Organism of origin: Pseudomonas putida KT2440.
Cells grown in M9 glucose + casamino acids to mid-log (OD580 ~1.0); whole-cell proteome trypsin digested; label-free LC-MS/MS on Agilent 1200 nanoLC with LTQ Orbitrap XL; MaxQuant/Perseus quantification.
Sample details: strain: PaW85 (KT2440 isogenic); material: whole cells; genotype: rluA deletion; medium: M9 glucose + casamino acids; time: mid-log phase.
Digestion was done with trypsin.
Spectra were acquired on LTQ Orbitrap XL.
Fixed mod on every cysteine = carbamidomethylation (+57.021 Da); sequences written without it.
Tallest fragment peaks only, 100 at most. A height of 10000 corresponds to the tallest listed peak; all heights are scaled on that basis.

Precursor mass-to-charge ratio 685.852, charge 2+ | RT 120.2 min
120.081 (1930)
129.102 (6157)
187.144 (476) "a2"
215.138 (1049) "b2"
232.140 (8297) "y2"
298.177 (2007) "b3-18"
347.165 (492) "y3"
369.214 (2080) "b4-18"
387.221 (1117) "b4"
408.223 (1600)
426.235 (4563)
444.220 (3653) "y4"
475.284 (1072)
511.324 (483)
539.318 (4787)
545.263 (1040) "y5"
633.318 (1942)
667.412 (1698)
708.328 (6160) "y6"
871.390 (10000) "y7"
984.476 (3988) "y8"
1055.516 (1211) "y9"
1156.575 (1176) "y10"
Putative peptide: LTTALYYTPN[+0.9840]GR, probability 0.85; else ITTALYYTPN[+0.9840]GR, probability 0.15
Mods: deamidation on N10; Monoisotopic mass: 1369.6878 Da; Matched intensity: 64%; Bonds covered: 9 of 11; Source protein: Carboxy-terminal-processing protease (ctpA, Q88CX2); Protein's organism: Pseudomonas putida; Order not shown by the fragments: L1-T2, G11-R12